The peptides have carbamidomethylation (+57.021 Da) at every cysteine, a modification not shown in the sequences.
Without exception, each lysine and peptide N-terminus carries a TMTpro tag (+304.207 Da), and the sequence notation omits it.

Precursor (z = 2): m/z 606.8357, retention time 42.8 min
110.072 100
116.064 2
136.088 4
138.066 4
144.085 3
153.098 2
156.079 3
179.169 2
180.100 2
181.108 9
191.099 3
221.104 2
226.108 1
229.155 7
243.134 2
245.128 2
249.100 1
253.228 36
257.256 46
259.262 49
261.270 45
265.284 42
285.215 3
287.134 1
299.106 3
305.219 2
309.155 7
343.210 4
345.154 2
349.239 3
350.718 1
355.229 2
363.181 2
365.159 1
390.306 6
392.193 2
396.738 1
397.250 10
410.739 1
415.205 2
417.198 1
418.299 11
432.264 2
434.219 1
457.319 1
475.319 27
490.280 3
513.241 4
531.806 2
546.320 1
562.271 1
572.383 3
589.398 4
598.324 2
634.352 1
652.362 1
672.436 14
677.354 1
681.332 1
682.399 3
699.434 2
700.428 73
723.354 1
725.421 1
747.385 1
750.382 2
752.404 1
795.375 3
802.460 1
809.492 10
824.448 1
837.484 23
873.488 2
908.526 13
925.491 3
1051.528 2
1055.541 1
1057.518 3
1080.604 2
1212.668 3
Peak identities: 110.072 (Imm-H); 287.134 (y3-18); 390.306 (a1); 410.739 (b5-17(2+)); 418.299 (b1); 475.319 (b2); 490.280 (b7(2+)); 513.241 (y5); 531.806 (b8-18(2+)); 572.383 (b3); 598.324 (precursor-17(2+)); 672.436 (a4); 700.428 (b4); 795.375 (y8); 809.492 (a5); 837.484 (b5); 908.526 (b6); 1080.604 (b8); 1212.668 (precursor)
Leading candidate: IGPQHAATN (confidence 99%)
Modifications: only the fixed ones
Matched intensity: 46%
Backbone bonds with an ion: 8 of 8
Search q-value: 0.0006
Cleavage: one end was not made by the enzyme
Order taken from the database: none

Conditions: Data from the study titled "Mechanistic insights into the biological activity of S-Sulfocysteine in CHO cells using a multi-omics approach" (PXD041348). The biological material was derived from Cricetulus griseus. Conditions of this sample: run type: fraction series; strain: CHO-K1 GS; material: cells; extract: tryptic peptides, high pH reversed-phase fraction; fraction: fraction 2. Enzymatic digestion was performed using trypsin. Data acquired on timsTOF Pro.